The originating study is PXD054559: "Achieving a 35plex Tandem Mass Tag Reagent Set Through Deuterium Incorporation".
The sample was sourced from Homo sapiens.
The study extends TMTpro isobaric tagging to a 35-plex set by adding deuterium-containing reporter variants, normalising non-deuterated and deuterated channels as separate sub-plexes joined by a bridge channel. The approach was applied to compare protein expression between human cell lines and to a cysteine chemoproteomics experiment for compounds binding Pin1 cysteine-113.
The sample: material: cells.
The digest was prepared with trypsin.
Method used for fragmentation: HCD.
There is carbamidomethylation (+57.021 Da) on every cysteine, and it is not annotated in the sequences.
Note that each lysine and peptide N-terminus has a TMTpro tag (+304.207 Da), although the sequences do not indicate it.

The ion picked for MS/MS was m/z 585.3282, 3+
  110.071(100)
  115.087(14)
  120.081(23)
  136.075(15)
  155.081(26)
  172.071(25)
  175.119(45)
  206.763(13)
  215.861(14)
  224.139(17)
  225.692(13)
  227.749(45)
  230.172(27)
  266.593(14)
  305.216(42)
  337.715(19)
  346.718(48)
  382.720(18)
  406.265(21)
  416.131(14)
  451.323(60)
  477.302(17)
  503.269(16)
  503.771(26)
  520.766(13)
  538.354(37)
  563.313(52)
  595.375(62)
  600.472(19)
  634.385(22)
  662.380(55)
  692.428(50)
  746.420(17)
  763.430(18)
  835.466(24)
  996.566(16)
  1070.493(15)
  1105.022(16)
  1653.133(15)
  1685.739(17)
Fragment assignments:
y(1) +K 451.323
y(2) +S 538.354
y(3) +G 595.375
y(4) +P 692.428
y(4)^2 346.718
b(3) +NSG 563.313
b(4) +V 662.380
b(5) +T 763.430
y(4)-H2O^2 337.715
a(4) 634.385
whole tag 305.216
Best candidate: NSGVTANGGPGSK, confident, 99%
Modified residues: only the fixed ones
Calculated monoisotopic mass: 1752.9616 Da
Precursor error: +0.7 ppm
Bonds covered: 7 of 12
Precursor neutral mass: 1752.963 Da
Order not shown by the fragments: N1-G3, A6-G9